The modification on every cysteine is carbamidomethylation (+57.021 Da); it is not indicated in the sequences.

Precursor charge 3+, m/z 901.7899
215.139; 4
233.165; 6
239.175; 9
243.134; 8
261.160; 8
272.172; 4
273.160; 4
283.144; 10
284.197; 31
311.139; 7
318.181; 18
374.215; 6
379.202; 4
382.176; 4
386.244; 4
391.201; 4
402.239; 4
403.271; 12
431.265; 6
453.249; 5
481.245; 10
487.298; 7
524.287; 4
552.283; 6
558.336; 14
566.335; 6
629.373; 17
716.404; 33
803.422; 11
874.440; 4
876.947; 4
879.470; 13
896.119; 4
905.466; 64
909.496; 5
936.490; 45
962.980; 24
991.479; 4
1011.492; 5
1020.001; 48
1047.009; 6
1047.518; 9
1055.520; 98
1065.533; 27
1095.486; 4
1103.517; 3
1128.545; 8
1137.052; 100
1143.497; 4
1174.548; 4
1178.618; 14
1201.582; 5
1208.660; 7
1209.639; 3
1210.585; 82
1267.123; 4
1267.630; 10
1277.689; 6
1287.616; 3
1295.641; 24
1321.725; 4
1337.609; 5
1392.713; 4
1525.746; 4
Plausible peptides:
1) IGIFYANDGFGRDVLEGYSAALQAR [almost certain]
Modified residues: none; Precursor error: +1.0 ppm; Backbone bonds with an ion: 21 of 24; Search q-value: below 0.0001; From protein: ABC transporter permease (H16_B0061, Q0K557); Location: 171-195; Observed mass: 2702.348 Da; Stretches of unproven order: G11-R12, Q23-R25
Fragment matches: y3 = 374.22, y4 = 487.30, y5 = 558.34, y6 = 629.37, y7 = 716.40, y8 = 879.47, y9 = 936.49, y10 = 1065.53, y11 = 1178.62, y12 = 1277.69, y13 = 1392.71, y15++ = 803.42, y16++ = 876.95, y17++ = 905.47, y18++ = 962.98, y19++ = 1020.00, y20++ = 1055.52, y21++ = 1137.05, y22++ = 1210.59, y23++ = 1267.12, y24++ = 1295.64, b3 = 284.20, b4 = 431.27, b14 = 1525.75, y10-H2O = 1047.52, y19-NH3++ = 1011.49, y20-NH3++ = 1047.01, y21-NH3++ = 1128.55, y22-H2O++ = 1201.58, a4 = 403.27, parent-NH3+++ = 896.12, internal LE-CO = 215.14, internal IF-CO = 233.17, internal LE = 243.13, internal IF = 261.16, internal FY-CO = 283.14, internal FY = 311.14, internal GIF = 318.18, internal FYA = 382.18, internal GIFY = 481.25, y23++ isotope = 1267.63

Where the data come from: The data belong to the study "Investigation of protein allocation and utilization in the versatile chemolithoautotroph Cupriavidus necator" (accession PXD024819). The sample was prepared from Cupriavidus necator H16. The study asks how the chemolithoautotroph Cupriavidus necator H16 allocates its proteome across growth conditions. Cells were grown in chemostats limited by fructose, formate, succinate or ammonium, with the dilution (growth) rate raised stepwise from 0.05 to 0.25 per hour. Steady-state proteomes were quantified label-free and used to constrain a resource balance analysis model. Experimental condition: strain: H16 (DSM 428); genome: GCA_000009285.2; material: whole cells; setting: chemostat steady state; medium: minimal medium, ammonium limitation (fructose carbon source); dilution rate: 0.25 per hour. Proteins were digested with trypsin. The spectra come from Q Exactive HF, and fragmentation was by HCD.